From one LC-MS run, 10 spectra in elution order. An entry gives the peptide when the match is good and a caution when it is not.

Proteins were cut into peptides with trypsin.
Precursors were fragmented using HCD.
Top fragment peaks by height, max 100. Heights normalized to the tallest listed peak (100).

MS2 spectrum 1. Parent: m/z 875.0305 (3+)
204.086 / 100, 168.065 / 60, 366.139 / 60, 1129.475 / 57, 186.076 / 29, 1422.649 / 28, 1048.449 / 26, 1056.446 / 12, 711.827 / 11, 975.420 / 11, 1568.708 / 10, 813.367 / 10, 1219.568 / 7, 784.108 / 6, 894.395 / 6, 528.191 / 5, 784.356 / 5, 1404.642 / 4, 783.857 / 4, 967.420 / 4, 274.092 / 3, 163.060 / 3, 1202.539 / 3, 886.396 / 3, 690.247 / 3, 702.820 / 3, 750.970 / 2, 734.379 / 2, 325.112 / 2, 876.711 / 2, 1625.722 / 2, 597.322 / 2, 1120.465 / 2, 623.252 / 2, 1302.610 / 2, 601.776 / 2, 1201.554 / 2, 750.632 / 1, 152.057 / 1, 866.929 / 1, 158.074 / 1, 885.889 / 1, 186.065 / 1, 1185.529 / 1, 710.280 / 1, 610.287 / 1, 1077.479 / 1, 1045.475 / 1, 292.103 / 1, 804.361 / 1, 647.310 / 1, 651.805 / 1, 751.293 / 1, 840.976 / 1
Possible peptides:
* ENQNHSYSLK plus an N-glycan near 1404 Da; its composition is open (good)
Precursor neutral mass: 2622.070 Da
Identified fragments: 168.065 -> HexNAc-2H2O oxonium, 186.076 -> HexNAc-H2O oxonium, 204.086 -> HexNAc oxonium, 366.139 -> HexHexNAc oxonium, 528.191 -> Hex2HexNAc oxonium, 597.322 -> y5+, 610.287 -> Y0++, 623.252 -> b5+, 710.280 -> b6+, 711.827 -> Y1++, 734.379 -> y6+, 813.367 -> Y2++, 886.396 -> Y2+Fuc++, 894.395 -> Y3++, 975.420 -> Y4++, 1056.446 -> b9-NH3+, 1219.568 -> Y0+, 1422.649 -> Y1+, 1568.708 -> Y1+Fuc+, 1625.722 -> Y2+

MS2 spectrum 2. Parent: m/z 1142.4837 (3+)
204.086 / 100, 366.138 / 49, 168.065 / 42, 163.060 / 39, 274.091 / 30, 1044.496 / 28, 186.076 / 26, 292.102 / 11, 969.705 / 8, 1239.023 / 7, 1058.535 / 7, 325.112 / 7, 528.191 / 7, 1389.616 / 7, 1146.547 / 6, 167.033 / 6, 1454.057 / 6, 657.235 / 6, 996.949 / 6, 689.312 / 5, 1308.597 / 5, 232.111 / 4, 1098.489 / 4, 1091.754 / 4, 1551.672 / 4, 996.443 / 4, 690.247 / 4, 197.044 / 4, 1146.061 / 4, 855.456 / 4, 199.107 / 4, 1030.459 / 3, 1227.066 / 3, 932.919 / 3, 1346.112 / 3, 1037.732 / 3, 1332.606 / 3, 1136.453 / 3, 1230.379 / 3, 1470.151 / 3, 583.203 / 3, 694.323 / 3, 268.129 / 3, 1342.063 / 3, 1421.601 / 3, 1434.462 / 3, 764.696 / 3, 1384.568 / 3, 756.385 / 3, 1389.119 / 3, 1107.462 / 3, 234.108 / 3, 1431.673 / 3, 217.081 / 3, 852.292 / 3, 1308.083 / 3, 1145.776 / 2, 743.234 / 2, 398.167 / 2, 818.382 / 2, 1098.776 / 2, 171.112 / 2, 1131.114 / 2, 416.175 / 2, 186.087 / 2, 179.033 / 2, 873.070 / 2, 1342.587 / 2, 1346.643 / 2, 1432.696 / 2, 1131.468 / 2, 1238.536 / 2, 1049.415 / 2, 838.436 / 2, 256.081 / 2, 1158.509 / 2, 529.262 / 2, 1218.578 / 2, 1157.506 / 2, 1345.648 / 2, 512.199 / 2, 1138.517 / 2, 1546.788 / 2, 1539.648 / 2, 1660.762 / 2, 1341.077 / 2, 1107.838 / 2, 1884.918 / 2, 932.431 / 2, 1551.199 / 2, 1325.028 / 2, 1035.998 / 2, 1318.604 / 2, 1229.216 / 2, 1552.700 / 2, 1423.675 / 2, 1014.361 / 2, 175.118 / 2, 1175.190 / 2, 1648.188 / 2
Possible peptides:
* GQTEIQVNC(+57.02)PPAVTENK with an N-glycan of about 1541 Da, composition not settled (good)
Precursor neutral mass: 3424.429 Da
Identified fragments: 168.065 -> HexNAc-2H2O oxonium, 171.112 -> internal-AV, 186.076 -> HexNAc-H2O oxonium, 186.087 -> b2+, 204.086 -> HexNAc oxonium, 366.138 -> HexHexNAc oxonium, 398.167 -> b4-H2O+, 416.175 -> b4+, 528.191 -> Hex2HexNAc oxonium, 529.262 -> b5+, 756.385 -> b7+, 818.382 -> Y3+++, 838.436 -> y8-NH3+, 855.456 -> y8+, 1030.459 -> b9+, 1044.496 -> Y1++, 1227.066 -> Y3++, 1308.083 -> Y4++, 1389.119 -> Y5++, 1389.616 -> Y5++ M+1, 1884.918 -> Y0+

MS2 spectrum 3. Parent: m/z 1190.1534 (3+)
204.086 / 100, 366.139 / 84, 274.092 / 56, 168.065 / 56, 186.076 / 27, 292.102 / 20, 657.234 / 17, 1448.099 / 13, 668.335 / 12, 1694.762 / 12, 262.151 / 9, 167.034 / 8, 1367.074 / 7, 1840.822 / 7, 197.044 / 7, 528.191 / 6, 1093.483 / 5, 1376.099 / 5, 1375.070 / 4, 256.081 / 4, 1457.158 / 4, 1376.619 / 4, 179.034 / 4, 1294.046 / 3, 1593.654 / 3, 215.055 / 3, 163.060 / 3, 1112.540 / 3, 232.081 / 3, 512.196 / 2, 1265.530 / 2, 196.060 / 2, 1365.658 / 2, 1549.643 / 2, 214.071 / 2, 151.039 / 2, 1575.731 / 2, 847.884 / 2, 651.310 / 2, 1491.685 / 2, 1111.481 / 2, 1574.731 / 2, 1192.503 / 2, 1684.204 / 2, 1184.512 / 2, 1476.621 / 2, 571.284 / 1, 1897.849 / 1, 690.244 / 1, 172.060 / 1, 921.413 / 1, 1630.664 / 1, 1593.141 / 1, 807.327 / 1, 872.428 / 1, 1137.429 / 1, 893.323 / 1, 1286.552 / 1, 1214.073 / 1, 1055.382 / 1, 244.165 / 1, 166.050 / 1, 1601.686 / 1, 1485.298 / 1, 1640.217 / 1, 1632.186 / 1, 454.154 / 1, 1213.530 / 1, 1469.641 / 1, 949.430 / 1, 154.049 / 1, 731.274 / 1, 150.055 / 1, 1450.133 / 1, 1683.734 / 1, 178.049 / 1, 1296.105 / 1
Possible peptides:
* FENQTGFPPPDSR with an N-glycan of about 2077 Da, composition not settled (good)
Precursor neutral mass: 3567.438 Da
Identified fragments: 168.065 -> HexNAc-2H2O oxonium, 186.076 -> HexNAc-H2O oxonium, 204.086 -> HexNAc oxonium, 262.151 -> y2+, 366.139 -> HexHexNAc oxonium, 512.196 -> HexHexNAcFuc oxonium, 528.191 -> Hex2HexNAc oxonium, 571.284 -> y5+, 651.310 -> y6-NH3+, 668.335 -> y6+, 807.327 -> b7-NH3+, 847.884 -> Y1++, 872.428 -> y8+, 921.413 -> b8+, 949.430 -> Y2++, 1111.481 -> Y4++, 1192.503 -> Y5++, 1213.530 -> b11-NH3+, 1491.685 -> Y0+, 1694.762 -> Y1+, 1840.822 -> Y1+Fuc+, 1897.849 -> Y2+

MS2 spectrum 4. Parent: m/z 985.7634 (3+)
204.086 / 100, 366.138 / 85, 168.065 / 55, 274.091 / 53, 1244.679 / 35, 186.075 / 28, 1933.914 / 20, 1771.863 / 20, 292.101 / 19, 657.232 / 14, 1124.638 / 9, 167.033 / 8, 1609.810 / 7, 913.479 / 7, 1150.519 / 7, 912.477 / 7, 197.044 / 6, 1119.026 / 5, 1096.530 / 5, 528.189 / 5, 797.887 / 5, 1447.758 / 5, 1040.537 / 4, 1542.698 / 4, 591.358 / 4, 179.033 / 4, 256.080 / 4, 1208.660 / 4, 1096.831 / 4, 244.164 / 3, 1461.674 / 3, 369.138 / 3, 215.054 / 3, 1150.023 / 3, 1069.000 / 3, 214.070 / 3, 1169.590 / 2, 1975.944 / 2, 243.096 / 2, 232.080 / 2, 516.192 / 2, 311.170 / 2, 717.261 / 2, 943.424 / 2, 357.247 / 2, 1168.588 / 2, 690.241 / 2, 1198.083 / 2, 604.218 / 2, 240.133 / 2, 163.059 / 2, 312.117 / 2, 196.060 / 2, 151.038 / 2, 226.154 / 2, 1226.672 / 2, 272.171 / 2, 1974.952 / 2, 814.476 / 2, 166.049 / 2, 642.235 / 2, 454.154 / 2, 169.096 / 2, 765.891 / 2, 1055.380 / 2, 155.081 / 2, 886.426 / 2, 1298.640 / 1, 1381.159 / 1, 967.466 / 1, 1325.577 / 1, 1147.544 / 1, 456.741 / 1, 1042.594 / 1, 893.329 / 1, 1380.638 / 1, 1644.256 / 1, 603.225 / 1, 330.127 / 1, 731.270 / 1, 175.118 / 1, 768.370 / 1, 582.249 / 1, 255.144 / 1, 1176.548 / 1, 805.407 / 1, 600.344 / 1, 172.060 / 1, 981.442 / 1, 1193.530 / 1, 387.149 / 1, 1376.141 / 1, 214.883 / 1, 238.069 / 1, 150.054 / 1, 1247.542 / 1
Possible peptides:
* N(+1913.68)ITIVTGAPR (good)
PTMs: an N-glycan of composition HexNAc4Hex5NeuAc1 on N1
Explained intensity: 71%
Bonds covered: 4 of 9
Precursor neutral mass: 2954.268 Da
Identified fragments: 168.065 -> HexNAc-2H2O oxonium, 169.096 -> internal-AP, 175.118 -> y1+, 186.075 -> HexNAc-H2O oxonium, 204.086 -> HexNAc oxonium, 255.144 -> y2-NH3+, 272.171 -> y2+, 274.091 -> NeuAc-H2O oxonium, 292.101 -> NeuAc oxonium, 311.170 -> b3-H2O+, 366.138 -> HexHexNAc oxonium, 528.189 -> Hex2HexNAc oxonium, 600.344 -> y6+, 657.232 -> HexHexNAcNeuAc oxonium, 805.407 -> Y3++, 814.476 -> y8+, 886.426 -> Y4++, 967.466 -> Y5++, 1244.679 -> Y1+, 1447.758 -> Y2+, 1609.810 -> Y3+, 1771.863 -> Y4+, 1933.914 -> Y5+

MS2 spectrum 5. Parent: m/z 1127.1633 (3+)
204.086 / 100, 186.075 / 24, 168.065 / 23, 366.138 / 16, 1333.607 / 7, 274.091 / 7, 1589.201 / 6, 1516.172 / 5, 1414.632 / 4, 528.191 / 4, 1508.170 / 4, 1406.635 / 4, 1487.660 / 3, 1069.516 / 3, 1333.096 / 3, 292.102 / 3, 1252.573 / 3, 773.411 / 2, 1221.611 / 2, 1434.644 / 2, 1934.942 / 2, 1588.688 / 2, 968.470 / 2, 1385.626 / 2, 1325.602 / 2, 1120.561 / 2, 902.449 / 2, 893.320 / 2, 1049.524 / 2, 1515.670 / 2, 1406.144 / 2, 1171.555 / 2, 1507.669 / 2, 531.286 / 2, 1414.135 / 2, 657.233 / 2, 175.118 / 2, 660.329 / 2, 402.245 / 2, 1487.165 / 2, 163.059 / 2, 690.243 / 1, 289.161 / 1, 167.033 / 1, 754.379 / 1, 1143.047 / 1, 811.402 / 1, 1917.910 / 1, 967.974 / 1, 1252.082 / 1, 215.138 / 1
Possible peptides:
* TLAGENQTAFEIEELNR, glycosylated (about 1445 Da of glycan, composition uncertain) (good)
Precursor neutral mass: 3378.468 Da
Identified fragments: 168.065 -> HexNAc-2H2O oxonium, 175.118 -> y1+, 186.075 -> HexNAc-H2O oxonium, 204.086 -> HexNAc oxonium, 215.138 -> b2+, 289.161 -> y2+, 366.138 -> HexHexNAc oxonium, 402.245 -> y3+, 528.191 -> Hex2HexNAc oxonium, 531.286 -> y4+, 660.329 -> y5+, 773.411 -> y6+, 902.449 -> y7+, 967.974 -> Y0++, 968.470 -> Y0++ M+1, 1049.524 -> y8+, 1069.516 -> Y1++, 1120.561 -> y9+, 1221.611 -> y10+, 1252.082 -> Y3++, 1333.096 -> Y4++, 1333.607 -> Y4++ M+1, 1414.135 -> Y5++, 1414.632 -> Y5++ M+1, 1934.942 -> Y0+

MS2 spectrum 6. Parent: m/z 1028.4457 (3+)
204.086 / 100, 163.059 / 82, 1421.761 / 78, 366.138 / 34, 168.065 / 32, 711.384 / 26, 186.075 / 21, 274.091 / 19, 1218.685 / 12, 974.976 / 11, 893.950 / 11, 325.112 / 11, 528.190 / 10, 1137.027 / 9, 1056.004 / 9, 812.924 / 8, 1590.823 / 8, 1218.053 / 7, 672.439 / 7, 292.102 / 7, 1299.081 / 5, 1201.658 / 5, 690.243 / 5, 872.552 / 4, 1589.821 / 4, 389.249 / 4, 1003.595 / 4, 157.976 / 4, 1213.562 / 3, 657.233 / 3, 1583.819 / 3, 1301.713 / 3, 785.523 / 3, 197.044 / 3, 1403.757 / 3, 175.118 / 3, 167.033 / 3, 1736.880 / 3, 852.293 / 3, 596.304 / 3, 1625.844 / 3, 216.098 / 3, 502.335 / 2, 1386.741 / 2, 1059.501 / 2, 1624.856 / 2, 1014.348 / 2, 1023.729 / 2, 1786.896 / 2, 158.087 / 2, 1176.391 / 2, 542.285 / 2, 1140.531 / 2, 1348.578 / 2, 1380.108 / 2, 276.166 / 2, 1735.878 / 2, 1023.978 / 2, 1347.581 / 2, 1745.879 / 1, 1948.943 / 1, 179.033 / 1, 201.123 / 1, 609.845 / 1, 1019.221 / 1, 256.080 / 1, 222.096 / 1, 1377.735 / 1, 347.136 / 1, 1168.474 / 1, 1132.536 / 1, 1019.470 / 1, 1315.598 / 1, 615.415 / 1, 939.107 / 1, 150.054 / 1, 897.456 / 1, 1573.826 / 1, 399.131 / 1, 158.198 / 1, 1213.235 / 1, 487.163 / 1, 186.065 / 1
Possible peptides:
* TNMSLGLILTR carrying about 1865 Da of N-glycan of unsettled composition (good)
Precursor neutral mass: 3082.315 Da
Identified fragments: 168.065 -> HexNAc-2H2O oxonium, 175.118 -> y1+, 186.075 -> HexNAc-H2O oxonium, 201.123 -> internal-SL, 204.086 -> HexNAc oxonium, 216.098 -> b2+, 276.166 -> y2+, 347.136 -> b3+, 366.138 -> HexHexNAc oxonium, 389.249 -> y3+, 502.335 -> y4+, 528.190 -> Hex2HexNAc oxonium, 542.285 -> Y2+++, 596.304 -> Y3+++, 609.845 -> Y0++, 615.415 -> y5+, 672.439 -> y6+, 711.384 -> Y1++, 785.523 -> y7+, 812.924 -> Y2++, 872.552 -> y8+, 893.950 -> Y3++, 974.976 -> Y4++, 1003.595 -> y9+, 1056.004 -> Y5++, 1218.685 -> Y0+, 1421.761 -> Y1+, 1624.856 -> Y2+, 1786.896 -> Y3+, 1948.943 -> Y4+

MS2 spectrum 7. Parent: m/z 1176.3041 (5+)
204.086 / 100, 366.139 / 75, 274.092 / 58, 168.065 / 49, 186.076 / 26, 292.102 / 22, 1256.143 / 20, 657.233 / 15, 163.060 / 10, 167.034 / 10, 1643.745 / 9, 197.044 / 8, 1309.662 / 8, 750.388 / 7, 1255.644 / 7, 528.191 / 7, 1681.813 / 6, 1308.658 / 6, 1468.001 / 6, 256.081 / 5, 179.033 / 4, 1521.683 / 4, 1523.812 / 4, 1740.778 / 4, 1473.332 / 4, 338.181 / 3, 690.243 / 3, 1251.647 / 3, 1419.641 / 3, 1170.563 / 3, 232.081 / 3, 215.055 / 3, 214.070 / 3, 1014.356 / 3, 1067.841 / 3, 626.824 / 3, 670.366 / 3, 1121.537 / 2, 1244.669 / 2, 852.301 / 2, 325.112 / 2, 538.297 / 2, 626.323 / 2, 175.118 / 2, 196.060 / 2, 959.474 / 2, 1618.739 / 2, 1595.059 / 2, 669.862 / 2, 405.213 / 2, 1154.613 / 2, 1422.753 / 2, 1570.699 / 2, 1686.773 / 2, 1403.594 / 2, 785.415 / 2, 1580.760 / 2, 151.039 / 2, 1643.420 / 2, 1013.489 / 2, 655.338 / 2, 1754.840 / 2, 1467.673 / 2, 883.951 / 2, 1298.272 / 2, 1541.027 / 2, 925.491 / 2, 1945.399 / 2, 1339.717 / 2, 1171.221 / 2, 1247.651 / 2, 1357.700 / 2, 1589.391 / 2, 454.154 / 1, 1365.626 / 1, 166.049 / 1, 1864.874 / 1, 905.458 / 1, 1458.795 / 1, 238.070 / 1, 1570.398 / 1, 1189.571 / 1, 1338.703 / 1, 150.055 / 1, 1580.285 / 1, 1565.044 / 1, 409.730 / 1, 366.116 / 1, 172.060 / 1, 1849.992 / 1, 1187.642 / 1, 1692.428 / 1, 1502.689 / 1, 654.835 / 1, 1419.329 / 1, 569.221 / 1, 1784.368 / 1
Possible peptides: unknown
Precursor neutral mass: 5876.484 Da

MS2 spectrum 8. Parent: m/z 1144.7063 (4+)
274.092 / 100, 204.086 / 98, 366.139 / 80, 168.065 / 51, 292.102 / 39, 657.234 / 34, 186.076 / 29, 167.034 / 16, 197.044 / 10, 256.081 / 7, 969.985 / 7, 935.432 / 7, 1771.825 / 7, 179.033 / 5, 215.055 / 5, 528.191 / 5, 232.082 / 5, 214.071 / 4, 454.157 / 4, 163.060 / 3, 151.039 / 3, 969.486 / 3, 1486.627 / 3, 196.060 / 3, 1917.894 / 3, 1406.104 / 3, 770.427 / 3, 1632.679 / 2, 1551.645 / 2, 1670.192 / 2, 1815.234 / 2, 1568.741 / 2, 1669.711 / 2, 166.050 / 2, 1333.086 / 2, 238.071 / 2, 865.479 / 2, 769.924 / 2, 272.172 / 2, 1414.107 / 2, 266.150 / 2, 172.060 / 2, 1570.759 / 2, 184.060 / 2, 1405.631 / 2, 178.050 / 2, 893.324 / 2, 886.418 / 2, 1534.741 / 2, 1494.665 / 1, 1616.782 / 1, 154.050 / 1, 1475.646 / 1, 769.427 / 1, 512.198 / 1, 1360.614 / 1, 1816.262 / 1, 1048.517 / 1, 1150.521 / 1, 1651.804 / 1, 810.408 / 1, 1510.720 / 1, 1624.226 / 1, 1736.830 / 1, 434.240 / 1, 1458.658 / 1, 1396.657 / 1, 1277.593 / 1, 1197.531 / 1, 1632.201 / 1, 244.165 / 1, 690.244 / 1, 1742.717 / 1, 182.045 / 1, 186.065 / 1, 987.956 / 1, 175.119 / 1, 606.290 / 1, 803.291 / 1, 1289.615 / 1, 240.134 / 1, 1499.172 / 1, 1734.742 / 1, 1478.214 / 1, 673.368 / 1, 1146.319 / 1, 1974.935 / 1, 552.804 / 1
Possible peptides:
* AFN(+3007.06)STLPTMAQMEK (good)
PTMs: an N-glycan of composition HexNAc5Hex6Fuc1NeuAc3 on N3
Explained intensity: 74%
Bonds covered: 3 of 13
Precursor neutral mass: 4574.796 Da
Identified fragments: 168.065 -> HexNAc-2H2O oxonium, 186.076 -> HexNAc-H2O oxonium, 204.086 -> HexNAc oxonium, 274.092 -> NeuAc-H2O oxonium, 292.102 -> NeuAc oxonium, 366.139 -> HexHexNAc oxonium, 512.198 -> HexHexNAcFuc oxonium, 528.191 -> Hex2HexNAc oxonium, 606.290 -> y5+, 657.234 -> HexHexNAcNeuAc oxonium, 886.418 -> Y1++, 935.432 -> y8+, 987.956 -> Y2++, 1048.517 -> y9+, 1405.631 -> b13-NH3+, 1568.741 -> Y0+, 1771.825 -> Y1+, 1917.894 -> Y1+Fuc+, 1974.935 -> Y2+

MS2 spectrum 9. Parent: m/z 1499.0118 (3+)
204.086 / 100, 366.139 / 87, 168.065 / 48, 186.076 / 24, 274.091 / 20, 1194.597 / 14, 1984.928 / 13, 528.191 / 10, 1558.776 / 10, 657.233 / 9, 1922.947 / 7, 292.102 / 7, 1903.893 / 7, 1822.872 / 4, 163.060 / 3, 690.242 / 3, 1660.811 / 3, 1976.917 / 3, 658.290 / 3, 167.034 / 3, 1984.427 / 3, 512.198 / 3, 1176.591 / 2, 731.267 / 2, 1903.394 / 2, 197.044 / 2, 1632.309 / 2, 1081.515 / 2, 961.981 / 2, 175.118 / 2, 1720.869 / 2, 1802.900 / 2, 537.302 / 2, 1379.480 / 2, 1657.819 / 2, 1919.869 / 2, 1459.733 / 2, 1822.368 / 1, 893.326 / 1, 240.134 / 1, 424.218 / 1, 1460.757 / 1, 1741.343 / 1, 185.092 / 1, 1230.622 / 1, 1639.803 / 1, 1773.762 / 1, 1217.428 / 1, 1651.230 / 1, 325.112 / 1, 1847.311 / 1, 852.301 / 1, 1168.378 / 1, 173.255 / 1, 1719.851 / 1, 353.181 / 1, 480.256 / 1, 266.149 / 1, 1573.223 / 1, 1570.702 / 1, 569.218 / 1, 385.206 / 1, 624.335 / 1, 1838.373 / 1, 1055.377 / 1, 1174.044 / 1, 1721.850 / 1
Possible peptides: unidentified
Precursor neutral mass: 4494.014 Da

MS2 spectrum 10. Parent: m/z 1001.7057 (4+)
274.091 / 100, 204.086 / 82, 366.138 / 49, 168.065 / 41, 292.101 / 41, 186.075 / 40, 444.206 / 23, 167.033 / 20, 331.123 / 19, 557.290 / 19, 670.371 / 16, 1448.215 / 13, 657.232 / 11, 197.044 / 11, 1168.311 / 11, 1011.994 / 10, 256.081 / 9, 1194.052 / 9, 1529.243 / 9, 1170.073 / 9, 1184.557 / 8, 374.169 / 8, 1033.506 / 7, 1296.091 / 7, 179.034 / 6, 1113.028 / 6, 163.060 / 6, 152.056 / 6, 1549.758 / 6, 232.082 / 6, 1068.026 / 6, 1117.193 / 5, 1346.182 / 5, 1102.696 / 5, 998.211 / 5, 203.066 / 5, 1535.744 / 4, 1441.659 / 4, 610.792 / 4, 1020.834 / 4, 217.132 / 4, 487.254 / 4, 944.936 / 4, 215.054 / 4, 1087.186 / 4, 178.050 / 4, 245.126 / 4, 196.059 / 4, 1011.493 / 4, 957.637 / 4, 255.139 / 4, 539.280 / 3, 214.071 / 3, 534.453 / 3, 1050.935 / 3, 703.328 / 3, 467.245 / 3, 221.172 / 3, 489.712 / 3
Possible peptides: not identified
Precursor neutral mass: 4002.794 Da